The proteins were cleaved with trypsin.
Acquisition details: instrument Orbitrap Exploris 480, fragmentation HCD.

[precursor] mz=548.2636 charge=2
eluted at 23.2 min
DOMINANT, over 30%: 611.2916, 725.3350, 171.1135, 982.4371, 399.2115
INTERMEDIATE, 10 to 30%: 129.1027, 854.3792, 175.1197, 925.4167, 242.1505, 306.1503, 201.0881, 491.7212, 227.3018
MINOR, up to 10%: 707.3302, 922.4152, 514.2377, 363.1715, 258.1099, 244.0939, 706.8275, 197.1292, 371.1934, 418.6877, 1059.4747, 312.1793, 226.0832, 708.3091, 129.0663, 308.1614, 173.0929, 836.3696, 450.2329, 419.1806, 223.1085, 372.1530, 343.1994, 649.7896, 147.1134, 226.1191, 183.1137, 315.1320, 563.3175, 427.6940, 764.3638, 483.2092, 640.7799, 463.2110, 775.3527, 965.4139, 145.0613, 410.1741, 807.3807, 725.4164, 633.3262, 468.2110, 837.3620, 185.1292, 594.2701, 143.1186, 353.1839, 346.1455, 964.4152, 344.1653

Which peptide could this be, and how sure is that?
LGAENPDSHR
Certainty: confident, 99%

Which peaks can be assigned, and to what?
129.0663  int GA
143.1186  a(2)+
171.1135  b(2)+
173.0929  int AE-CO
175.1197  y(1)+
201.0881  int AE
226.0832  int EN-H2O
242.1505  b(3)+
244.0939  int EN
258.1099  int GAE
306.1503  y(5)++
312.1793  y(2)+
315.1320  int AEN
343.1994  a(4)+
353.1839  b(4)-H2O+
363.1715  y(6)++
371.1934  b(4)+
372.1530  int GAEN
399.2115  y(3)+
418.6877  y(7)-H2O++
419.1806  y(7)-NH3++
427.6940  y(7)++
463.2110  y(8)++
468.2110  b(5)-NH3+
483.2092  y(9)-NH3++
491.7212  y(9)++
514.2377  y(4)+
594.2701  y(5)-NH3+
611.2916  y(5)+
707.3302  y(6)-H2O+
708.3091  y(6)-NH3+
725.3350  y(6)+
836.3696  y(7)-H2O+
854.3792  y(7)+
925.4167  y(8)+
965.4139  y(9)-NH3+
982.4371  y(9)+

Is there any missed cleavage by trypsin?
No missed sites.

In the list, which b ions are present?
b2, b3 and b4.

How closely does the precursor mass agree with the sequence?
+2.0 ppm, based on a calculated m/z of 548.2625.

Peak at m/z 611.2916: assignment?
m/z 611.2916 = y(5)+; the last 5 residues (PDSHR), charge 1+.